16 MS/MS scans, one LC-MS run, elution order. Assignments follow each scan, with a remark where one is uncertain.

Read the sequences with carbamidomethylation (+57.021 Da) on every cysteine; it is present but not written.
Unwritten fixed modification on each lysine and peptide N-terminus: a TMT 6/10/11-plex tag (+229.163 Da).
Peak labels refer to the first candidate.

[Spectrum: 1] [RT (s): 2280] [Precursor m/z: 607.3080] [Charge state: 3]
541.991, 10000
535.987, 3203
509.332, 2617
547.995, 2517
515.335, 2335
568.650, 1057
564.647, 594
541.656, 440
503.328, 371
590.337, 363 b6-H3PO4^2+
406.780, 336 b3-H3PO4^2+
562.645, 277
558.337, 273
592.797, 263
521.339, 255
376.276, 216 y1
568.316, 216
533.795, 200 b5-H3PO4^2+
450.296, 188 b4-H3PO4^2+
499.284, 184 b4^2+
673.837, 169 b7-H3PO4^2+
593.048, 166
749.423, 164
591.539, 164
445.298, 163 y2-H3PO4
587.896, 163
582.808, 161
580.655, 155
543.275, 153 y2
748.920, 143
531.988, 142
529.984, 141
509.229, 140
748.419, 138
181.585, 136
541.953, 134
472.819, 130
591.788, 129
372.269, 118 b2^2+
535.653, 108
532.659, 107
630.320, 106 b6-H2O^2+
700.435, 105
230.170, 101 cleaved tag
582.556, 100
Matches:
1. RKS[Phospho]SS[Phospho]IS[Phospho]K, likely
2. RKSS[Phospho]S[Phospho]IS[Phospho]K, unlikely
Localization is not certain.

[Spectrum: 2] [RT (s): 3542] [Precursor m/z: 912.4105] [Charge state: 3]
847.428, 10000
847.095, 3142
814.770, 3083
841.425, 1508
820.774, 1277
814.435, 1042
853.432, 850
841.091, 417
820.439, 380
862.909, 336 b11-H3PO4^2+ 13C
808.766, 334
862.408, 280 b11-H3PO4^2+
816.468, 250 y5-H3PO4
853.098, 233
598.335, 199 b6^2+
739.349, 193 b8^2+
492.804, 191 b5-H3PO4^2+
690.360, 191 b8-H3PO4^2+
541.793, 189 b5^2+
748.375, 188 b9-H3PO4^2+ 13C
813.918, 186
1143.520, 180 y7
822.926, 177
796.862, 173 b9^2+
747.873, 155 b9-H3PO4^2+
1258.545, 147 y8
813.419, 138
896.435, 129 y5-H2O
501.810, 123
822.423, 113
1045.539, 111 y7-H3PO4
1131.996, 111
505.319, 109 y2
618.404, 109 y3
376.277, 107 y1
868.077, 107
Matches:
1. RKGS[Phospho]DIS[Phospho]DDNDES[Phospho]IEK, probable

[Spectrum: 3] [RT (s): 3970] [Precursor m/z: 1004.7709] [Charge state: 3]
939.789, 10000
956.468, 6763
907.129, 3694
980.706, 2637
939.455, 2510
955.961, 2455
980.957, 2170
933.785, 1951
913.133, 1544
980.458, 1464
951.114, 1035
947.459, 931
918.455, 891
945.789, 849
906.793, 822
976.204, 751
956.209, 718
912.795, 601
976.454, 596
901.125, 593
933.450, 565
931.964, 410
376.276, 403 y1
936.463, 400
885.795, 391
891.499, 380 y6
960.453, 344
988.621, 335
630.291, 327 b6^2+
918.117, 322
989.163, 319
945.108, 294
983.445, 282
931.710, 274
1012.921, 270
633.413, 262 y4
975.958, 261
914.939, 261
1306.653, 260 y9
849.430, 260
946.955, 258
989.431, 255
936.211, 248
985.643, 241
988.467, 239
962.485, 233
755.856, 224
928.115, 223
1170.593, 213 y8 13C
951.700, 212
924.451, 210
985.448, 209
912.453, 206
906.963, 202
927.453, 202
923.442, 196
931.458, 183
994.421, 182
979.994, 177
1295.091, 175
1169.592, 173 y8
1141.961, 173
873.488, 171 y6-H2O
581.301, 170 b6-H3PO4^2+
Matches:
1. S[Phospho]M[Oxidation]NEKDS[Phospho]S[Phospho]IHYDEEGTVK, likely

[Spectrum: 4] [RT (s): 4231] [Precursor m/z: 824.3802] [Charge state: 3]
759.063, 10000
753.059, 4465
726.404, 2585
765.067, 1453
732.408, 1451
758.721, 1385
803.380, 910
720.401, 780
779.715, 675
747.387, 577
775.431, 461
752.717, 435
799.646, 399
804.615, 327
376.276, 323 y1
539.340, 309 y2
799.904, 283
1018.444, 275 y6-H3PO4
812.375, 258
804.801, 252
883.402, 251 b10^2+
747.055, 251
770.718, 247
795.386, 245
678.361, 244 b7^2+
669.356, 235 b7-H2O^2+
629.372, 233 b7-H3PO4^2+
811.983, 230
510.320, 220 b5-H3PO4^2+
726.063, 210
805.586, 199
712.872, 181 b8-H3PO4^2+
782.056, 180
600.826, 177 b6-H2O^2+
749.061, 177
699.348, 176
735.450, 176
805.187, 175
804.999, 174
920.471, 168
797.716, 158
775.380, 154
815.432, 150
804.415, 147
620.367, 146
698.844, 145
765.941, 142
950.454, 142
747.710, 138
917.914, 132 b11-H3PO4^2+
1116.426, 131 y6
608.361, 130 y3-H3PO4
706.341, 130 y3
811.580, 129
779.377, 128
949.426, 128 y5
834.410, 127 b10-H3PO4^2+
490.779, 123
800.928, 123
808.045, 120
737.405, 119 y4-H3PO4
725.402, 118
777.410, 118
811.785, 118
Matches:
1. KYS[Phospho]SLTHS[Phospho]NES[Phospho]YK, possible
2. KYSS[Phospho]LTHS[Phospho]NES[Phospho]YK, possible
Localization is not certain.

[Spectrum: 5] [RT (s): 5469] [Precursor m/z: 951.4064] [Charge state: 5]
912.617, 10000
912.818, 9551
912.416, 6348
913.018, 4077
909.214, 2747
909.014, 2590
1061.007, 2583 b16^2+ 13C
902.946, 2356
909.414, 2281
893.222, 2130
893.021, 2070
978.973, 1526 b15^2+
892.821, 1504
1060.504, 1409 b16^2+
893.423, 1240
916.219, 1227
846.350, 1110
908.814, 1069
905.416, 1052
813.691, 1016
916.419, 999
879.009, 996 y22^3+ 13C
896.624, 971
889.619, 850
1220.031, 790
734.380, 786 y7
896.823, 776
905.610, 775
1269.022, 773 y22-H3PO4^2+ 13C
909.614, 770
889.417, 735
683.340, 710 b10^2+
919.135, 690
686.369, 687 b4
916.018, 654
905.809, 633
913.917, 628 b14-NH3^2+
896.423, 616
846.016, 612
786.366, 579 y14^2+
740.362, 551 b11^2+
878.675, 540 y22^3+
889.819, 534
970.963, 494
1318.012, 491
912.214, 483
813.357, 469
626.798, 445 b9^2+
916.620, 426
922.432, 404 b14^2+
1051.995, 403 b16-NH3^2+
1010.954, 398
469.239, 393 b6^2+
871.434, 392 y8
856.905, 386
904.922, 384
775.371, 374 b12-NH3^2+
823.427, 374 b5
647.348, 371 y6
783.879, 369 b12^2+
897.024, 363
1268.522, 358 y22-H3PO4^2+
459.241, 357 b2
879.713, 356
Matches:
1. NDNIHNNSNINSYNIYPHS[Phospho]DIS[Phospho]S[Phospho]VAHDEFTHSSASINR, unlikely
2. NDNIHNNSNINSYNIYPHS[Phospho]DISS[Phospho]VAHDEFT[Phospho]HSSASINR, unlikely
3. NDNIHNNSNINSYNIYPHS[Phospho]DIS[Phospho]SVAHDEFT[Phospho]HSSASINR, unlikely
4. NDNIHNNSNINSYNIYPHSDIS[Phospho]S[Phospho]VAHDEFT[Phospho]HSSASINR, unlikely
Localization is not certain.

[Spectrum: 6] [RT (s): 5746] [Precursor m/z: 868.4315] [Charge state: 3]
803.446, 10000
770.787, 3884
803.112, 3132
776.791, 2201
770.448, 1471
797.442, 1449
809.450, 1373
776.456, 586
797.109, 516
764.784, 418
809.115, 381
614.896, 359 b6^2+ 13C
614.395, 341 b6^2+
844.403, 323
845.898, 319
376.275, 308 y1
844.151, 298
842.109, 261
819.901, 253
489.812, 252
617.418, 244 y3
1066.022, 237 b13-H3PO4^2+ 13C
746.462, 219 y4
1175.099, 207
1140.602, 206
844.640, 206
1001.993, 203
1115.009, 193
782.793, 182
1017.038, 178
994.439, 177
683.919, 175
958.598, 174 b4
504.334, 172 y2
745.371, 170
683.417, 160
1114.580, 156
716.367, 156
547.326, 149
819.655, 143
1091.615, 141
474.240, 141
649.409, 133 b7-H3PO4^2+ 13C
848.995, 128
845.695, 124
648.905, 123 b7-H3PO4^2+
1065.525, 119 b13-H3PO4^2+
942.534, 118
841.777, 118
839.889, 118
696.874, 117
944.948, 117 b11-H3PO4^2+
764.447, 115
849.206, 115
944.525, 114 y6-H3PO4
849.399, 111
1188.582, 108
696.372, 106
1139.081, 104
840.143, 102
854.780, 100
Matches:
1. KLEELRS[Phospho]S[Phospho]S[Phospho]EELQK, probable

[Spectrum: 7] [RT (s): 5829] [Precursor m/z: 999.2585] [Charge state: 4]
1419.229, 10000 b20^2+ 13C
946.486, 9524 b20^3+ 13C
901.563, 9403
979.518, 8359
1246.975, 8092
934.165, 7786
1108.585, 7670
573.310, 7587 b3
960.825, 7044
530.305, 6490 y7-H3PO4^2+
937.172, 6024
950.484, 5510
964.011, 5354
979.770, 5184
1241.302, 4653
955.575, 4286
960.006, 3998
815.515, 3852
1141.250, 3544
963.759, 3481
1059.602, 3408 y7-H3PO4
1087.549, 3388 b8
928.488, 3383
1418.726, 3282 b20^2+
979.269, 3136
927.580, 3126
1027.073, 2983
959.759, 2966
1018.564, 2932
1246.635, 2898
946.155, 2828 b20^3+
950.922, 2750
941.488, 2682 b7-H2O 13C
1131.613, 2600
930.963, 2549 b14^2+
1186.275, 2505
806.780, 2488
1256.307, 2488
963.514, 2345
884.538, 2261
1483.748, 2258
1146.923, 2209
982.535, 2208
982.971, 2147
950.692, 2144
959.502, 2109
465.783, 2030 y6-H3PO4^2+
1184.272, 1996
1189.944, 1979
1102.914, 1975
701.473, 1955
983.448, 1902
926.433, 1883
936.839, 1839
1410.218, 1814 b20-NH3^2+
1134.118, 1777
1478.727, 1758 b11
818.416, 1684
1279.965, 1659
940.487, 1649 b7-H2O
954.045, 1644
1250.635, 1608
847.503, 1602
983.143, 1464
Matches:
1. VEDATVNEYVERPEEFNKLDESVERT[Phospho]K isolated at M+1, possible
2. VEDATVNEYVERPEEFNKLDES[Phospho]VERTK isolated at M+1, unlikely
Localization is not certain.

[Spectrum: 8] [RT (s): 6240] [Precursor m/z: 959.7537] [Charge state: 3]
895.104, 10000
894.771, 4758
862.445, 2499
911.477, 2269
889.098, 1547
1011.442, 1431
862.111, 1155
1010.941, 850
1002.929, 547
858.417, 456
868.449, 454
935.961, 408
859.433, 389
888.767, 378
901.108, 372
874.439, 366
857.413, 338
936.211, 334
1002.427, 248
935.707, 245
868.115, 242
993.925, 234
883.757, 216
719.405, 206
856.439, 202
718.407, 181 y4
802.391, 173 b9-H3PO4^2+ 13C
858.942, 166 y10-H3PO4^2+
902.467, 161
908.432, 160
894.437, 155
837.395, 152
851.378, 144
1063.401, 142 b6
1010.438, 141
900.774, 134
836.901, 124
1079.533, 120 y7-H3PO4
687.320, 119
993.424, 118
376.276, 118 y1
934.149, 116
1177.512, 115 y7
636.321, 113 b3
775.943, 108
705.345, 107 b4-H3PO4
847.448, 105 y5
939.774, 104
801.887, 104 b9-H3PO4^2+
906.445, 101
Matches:
1. ENYS[Phospho]MES[Phospho]LKS[Phospho]YENNNK, probable

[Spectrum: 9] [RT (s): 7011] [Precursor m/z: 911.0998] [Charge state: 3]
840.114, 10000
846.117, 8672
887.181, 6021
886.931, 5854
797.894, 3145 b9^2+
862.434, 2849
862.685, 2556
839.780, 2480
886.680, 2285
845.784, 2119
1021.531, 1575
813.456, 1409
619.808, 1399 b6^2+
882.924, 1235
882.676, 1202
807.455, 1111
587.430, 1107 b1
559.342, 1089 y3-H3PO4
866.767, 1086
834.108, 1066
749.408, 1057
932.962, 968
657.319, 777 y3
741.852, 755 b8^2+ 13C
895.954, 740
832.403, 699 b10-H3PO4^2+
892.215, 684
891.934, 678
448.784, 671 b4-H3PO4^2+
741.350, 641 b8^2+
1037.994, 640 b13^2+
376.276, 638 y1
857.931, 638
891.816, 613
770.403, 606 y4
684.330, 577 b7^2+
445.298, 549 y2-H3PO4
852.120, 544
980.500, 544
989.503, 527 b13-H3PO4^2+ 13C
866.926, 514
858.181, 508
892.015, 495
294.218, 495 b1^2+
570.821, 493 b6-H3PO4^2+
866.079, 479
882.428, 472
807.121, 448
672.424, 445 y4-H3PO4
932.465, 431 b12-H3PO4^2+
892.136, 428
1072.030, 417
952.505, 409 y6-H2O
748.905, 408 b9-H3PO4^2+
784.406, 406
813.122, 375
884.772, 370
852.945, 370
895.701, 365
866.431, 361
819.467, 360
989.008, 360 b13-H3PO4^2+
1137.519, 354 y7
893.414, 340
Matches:
1. KPET[Phospho]EDENIS[Phospho]SLINS[Phospho]K, possible
2. KPET[Phospho]EDENISS[Phospho]LINS[Phospho]K, possible
Localization is not certain.

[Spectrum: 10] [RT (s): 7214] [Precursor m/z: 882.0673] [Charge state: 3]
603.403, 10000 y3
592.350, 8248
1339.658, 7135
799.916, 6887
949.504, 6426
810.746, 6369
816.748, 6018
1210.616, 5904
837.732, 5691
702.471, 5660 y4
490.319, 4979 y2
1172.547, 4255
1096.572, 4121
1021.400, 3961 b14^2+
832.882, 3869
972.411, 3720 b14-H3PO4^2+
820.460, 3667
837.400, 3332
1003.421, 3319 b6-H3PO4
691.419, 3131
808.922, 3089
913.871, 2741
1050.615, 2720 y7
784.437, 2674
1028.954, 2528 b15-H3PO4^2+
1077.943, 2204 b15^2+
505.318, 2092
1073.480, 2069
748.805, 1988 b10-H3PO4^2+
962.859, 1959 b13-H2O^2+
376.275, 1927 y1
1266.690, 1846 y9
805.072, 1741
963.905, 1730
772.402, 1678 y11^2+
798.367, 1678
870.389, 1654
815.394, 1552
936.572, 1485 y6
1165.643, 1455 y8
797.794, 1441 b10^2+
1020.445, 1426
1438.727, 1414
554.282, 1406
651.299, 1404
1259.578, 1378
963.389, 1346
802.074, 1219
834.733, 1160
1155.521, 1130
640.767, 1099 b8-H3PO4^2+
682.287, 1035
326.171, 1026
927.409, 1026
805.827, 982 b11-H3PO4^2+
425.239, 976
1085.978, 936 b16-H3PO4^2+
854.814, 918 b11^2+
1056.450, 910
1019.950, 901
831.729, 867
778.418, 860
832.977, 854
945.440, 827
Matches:
1. SRS[Phospho]T[Phospho]S[Phospho]INYTDNSFVLNK, possible
2. S[Phospho]RS[Phospho]TS[Phospho]INYTDNSFVLNK, unlikely
3. S[Phospho]RST[Phospho]S[Phospho]INYTDNSFVLNK, unlikely
4. S[Phospho]RS[Phospho]T[Phospho]SINYTDNSFVLNK, unlikely
Localization is not certain.

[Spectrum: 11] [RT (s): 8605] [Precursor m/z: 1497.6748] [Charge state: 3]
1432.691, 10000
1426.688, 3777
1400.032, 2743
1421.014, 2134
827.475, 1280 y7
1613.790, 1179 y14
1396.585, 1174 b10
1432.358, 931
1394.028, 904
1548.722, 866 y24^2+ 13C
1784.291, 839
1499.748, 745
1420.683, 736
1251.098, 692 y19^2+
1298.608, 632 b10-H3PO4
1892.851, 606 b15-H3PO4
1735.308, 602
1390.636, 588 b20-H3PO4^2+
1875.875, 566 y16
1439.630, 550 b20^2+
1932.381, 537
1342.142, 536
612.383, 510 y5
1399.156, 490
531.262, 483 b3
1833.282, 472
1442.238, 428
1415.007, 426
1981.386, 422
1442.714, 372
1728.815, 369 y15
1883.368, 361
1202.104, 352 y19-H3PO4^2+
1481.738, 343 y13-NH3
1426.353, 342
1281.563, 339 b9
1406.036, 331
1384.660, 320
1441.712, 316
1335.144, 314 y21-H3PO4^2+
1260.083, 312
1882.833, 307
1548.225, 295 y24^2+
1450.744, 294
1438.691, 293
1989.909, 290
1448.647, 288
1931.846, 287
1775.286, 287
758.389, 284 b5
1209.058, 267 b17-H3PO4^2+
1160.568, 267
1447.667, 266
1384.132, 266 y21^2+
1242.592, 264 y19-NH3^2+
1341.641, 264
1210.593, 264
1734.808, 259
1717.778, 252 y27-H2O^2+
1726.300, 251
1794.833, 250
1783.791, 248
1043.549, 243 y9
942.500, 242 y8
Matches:
1. ADDLNS[Phospho]NELDNTLS[Phospho]VS[Phospho]KTFDDNNNLTDNTPLINR, possible
2. ADDLNS[Phospho]NELDNTLS[Phospho]VSKT[Phospho]FDDNNNLTDNTPLINR, unlikely
Localization is not certain.

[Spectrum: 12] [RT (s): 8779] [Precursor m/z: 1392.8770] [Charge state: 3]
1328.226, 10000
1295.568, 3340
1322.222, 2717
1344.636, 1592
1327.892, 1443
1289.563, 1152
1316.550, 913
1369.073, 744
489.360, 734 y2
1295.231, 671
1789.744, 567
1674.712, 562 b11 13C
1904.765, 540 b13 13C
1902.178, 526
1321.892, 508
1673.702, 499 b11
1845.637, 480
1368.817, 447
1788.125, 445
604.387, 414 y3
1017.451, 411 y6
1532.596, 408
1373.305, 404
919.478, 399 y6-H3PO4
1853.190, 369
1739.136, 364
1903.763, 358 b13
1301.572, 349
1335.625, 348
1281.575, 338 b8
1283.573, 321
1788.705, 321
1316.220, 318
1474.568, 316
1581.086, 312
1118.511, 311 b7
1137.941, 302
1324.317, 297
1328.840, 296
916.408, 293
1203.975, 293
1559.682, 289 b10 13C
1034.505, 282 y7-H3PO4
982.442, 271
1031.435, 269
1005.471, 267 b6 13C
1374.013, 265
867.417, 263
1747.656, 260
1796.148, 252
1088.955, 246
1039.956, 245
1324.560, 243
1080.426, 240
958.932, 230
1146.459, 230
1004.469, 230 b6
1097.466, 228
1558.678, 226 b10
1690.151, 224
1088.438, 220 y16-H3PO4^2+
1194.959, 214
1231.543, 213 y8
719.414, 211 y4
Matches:
1. GYNYNYNYNYDDDDDDS[Phospho]S[Phospho]IIHVDS[Phospho]MDDLK, likely

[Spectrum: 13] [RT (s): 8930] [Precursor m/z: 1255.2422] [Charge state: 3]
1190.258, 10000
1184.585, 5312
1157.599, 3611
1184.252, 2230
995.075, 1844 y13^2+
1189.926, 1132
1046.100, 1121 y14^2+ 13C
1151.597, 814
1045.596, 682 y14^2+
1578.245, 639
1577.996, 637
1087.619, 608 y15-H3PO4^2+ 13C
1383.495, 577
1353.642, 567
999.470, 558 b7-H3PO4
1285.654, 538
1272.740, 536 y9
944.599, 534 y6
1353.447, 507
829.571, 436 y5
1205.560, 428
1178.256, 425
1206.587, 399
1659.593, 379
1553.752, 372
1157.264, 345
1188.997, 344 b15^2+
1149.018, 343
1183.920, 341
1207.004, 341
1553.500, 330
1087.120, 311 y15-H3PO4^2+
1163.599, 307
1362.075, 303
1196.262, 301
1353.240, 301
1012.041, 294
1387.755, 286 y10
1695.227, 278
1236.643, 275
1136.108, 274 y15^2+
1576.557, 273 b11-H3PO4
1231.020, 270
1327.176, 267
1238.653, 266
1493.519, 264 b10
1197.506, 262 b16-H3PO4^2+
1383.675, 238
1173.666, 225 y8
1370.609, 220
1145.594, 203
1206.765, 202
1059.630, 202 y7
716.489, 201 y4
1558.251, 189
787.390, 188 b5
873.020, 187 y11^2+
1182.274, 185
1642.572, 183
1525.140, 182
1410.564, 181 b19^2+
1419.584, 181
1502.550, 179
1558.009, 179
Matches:
1. NTNNNET[Phospho]S[Phospho]NDT[Phospho]TPFKDVNDDINILK, likely
2. NTNNNET[Phospho]S[Phospho]NDTT[Phospho]PFKDVNDDINILK, unlikely
Localization is not certain.

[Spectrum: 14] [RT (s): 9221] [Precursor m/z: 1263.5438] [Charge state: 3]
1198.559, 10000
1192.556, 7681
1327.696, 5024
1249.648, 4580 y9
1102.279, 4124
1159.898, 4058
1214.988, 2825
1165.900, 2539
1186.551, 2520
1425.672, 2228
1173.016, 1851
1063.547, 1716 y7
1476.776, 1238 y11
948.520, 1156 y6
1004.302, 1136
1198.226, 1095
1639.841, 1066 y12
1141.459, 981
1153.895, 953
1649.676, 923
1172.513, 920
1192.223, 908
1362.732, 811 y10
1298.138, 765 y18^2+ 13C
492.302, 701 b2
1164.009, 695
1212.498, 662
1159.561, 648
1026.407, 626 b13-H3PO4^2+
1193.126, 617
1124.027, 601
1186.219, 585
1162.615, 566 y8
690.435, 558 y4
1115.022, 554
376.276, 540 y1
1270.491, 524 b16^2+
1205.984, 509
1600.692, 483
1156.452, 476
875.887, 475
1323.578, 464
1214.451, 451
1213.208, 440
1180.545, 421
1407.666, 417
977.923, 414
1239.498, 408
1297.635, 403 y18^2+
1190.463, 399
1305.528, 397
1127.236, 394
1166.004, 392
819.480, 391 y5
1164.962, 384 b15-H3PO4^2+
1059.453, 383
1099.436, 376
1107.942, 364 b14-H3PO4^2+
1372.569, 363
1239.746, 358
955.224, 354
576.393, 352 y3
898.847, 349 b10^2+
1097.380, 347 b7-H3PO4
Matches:
1. YVS[Phospho]S[Phospho]S[Phospho]SDKDES[Phospho]SVYNISVDEENSLK, unlikely
2. YVS[Phospho]S[Phospho]S[Phospho]SDKDESS[Phospho]VYNISVDEENSLK, unlikely
3. YVS[Phospho]S[Phospho]SS[Phospho]DKDESS[Phospho]VYNISVDEENSLK, unlikely
4. YVS[Phospho]SS[Phospho]S[Phospho]DKDESS[Phospho]VYNISVDEENSLK, unlikely
Localization is not certain.

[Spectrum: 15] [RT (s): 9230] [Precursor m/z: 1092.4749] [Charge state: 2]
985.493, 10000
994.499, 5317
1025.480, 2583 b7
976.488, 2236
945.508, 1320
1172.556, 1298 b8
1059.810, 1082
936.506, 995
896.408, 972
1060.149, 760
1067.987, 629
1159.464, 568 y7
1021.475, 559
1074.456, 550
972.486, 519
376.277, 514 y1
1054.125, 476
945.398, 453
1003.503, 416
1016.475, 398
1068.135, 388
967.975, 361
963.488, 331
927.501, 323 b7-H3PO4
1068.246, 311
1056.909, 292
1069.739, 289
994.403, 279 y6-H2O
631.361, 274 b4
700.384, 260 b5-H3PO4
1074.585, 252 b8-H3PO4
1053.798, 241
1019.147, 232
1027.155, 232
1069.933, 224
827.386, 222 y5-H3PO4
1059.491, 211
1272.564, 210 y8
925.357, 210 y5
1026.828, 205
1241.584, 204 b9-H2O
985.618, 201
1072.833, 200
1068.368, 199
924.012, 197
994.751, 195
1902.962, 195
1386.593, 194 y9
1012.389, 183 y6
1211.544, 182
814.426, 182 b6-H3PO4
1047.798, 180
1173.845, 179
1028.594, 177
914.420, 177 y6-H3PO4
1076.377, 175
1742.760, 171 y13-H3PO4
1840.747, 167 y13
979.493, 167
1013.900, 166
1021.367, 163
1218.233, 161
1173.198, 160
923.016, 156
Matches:
1. NSSLS[Phospho]NIFSS[Phospho]NTS[Phospho]K, possible
2. NSSLS[Phospho]NIFSSNT[Phospho]S[Phospho]K, unlikely
3. NSSLS[Phospho]NIFSS[Phospho]NT[Phospho]SK, unlikely
Localization is not certain.

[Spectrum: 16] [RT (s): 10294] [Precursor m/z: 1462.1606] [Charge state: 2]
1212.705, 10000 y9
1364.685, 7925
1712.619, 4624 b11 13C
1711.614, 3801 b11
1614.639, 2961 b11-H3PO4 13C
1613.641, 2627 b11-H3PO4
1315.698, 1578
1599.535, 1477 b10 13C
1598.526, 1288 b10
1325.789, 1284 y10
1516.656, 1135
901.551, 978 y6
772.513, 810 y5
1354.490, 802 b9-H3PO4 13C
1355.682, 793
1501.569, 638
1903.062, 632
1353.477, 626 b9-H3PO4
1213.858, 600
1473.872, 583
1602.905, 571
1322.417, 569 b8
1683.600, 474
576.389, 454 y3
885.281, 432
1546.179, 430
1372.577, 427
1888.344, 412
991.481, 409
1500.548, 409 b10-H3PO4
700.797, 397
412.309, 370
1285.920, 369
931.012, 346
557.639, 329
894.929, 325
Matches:
1. S[Phospho]VSFS[Phospho]S[Phospho]EEEFIPVDEPVSLK, unlikely
2. S[Phospho]VS[Phospho]FSS[Phospho]EEEFIPVDEPVSLK, unlikely
3. S[Phospho]VS[Phospho]FS[Phospho]SEEEFIPVDEPVSLK, unlikely
4. SVS[Phospho]FS[Phospho]S[Phospho]EEEFIPVDEPVSLK, unlikely
Localization is not certain.

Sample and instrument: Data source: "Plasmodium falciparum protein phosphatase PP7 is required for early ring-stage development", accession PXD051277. In terms of species, the sample is from Plasmodium falciparum 3D7. Recorded for this sample: strain: 3D7 DiCre PP7-HA:loxP; material: schizonts (saponin-lysed parasite pellet); medium: RPMI 1640 with Albumax II in human erythrocytes; extract: SMOAC phosphopeptide enrichment, basic reversed-phase fractionation; tmt channels: vehicle (DMSO) vs rapamycin-induced PP7 disruption, 5 each; fraction: fraction 4. The protein sample was treated with trypsin for digestion. For these measurements the instrument was Orbitrap Eclipse and fragmentation was done by CID.